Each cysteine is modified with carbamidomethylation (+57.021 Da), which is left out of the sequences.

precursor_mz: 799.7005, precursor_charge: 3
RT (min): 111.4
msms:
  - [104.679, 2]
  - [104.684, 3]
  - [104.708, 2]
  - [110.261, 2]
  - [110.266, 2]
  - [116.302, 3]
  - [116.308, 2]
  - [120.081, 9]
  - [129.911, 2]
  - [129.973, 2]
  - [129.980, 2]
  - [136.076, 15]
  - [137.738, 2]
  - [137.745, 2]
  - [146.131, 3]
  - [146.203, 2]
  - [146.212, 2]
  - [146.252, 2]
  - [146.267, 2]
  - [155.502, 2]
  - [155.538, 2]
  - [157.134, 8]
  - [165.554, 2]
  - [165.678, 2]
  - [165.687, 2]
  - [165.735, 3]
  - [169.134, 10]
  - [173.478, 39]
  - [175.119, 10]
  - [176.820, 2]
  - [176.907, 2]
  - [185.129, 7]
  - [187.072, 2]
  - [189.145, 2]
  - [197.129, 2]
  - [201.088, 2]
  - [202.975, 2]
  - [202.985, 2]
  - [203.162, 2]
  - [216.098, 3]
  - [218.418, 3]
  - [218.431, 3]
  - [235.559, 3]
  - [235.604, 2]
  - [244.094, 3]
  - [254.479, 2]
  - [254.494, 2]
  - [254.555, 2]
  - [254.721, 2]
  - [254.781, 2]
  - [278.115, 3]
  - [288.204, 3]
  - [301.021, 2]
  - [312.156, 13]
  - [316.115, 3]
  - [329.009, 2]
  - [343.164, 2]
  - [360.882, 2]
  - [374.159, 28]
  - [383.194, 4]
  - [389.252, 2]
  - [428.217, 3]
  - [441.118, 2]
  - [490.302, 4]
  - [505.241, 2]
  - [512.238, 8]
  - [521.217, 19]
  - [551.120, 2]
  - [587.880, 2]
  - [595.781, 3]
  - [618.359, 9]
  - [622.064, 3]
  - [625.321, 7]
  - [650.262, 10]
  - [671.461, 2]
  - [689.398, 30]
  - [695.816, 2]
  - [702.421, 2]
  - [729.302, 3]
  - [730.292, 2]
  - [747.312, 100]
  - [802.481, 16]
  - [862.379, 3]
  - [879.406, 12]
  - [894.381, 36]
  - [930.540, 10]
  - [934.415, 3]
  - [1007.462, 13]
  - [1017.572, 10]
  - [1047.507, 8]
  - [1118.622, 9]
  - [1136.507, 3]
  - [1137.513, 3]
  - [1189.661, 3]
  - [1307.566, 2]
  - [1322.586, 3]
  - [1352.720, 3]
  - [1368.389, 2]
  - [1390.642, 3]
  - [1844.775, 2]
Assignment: MDKNYNLPVDAELFPEGCER
Reliability: high
PTMs: only the fixed ones
Molecular formula: C103H157N27O35S2
Monoisotopic mass: 2396.0777 Da
Bonds covered: 9 of 19
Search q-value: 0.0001
Protein match: Menaquinone reductase, integral membrane subunit (qrcD, Q72E86)
Location: 1-20
Taxon: Nitratidesulfovibrio vulgaris
Precursor neutral mass: 2396.080 Da
Order taken from the database: M1-L7, P8-D10, G17-E19
Identified fragments: {"175.12": "y1", "521.22": "y4", "650.26": "y5", "747.31": "y6", "374.16": "y6++", "894.38": "y7", "1007.46": "y8", "1136.51": "y9", "879.41": "b7", "595.78": "b10++", "1390.64": "b12", "695.82": "b12++", "729.30": "y6-H2O", "730.29": "y6-NH3", "862.38": "b7-NH3", "169.13": "int PV-CO", "187.07": "int DA", "197.13": "int PV", "201.09": "int AE", "278.12": "int NY", "312.16": "int PVD", "316.12": "int DAE", "383.19": "int PVDA", "505.24": "int NYNL", "512.24": "int PVDAE", "625.32": "int PVDAEL", "120.08": "Imm-F", "136.08": "Imm-Y", "1137.51": "y9 M+1"}
Looks chimeric with: AINEVEDYLYATSQLAQTTLR [z=3] - b2 185.13, y2 288.20, y3 389.25, b4 428.22, y4 490.30, y5 618.36, y6 689.40, y7 802.48, y8 930.54, b8 934.42, y9 1017.57, b9 1047.51, y10 1118.62, y11 1189.66, y12 1352.72

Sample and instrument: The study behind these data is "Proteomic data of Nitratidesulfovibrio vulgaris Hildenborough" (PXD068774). The specimen is from Nitratidesulfovibrio vulgaris str. Hildenborough. Enzyme used for proteolysis: trypsin. Fragmentation was carried out by HCD, with Orbitrap Fusion as the instrument.